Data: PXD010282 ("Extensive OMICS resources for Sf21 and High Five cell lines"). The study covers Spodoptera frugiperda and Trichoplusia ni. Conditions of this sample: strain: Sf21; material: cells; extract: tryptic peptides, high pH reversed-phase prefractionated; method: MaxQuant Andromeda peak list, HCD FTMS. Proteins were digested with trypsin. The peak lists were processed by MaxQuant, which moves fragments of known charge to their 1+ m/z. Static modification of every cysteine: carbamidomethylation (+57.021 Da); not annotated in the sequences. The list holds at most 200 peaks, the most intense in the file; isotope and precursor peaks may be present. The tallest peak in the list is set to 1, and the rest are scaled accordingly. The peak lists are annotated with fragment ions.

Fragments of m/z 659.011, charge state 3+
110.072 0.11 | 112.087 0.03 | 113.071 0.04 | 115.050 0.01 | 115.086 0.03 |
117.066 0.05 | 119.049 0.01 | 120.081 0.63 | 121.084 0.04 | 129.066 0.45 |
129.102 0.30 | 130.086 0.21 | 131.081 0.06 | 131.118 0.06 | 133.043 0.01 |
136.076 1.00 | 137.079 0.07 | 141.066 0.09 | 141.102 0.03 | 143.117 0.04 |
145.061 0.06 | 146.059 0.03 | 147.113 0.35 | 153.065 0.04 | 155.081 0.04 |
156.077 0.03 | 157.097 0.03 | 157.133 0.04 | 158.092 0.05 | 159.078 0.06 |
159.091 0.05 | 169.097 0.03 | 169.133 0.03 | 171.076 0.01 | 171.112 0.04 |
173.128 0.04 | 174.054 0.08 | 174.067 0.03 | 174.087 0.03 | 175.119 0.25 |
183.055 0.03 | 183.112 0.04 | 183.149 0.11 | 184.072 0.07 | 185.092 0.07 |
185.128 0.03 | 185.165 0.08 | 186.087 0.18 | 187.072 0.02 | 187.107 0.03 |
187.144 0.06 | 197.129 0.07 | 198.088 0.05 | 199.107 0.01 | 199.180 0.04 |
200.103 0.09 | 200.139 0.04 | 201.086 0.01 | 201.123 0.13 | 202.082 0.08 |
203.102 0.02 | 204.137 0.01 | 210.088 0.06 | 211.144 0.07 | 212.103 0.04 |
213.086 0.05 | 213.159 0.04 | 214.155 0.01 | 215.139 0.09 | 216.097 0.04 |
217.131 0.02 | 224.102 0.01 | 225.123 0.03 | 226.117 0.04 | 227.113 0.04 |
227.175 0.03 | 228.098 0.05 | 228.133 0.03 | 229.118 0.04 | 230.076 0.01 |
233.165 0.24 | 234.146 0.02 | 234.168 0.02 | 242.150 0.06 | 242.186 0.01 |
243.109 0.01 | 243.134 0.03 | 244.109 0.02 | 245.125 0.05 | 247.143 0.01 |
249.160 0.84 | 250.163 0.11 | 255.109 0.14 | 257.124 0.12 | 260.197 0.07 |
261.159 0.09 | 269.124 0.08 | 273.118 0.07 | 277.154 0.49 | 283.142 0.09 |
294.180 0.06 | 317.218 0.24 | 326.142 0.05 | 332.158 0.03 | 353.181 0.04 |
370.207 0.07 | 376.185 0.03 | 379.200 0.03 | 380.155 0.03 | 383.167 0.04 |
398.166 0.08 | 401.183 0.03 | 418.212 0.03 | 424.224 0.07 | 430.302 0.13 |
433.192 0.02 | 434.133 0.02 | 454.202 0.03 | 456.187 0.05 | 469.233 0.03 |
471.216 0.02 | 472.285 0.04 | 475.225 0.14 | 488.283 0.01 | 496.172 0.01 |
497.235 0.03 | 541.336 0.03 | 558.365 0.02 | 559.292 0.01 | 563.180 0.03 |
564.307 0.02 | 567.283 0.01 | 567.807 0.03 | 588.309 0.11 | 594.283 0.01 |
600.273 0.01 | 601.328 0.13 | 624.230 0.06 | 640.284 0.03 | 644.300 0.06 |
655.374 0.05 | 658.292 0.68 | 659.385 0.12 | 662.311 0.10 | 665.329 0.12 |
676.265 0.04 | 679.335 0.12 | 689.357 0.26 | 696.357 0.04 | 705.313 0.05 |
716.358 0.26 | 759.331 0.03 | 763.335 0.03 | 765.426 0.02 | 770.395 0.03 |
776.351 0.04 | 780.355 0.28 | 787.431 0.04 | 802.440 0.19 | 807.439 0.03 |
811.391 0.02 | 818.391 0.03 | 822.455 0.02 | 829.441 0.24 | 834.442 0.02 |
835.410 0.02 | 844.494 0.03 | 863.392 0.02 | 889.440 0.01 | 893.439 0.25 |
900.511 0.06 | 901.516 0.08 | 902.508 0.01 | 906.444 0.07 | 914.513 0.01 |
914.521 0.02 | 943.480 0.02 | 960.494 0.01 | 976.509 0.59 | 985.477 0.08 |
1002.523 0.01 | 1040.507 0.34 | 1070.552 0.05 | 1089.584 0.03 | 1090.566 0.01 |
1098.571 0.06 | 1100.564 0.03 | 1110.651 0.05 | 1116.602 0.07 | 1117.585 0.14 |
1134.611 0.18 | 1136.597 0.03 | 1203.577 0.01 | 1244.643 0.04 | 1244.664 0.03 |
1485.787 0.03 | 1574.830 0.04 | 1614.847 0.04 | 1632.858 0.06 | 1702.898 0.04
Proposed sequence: no confident match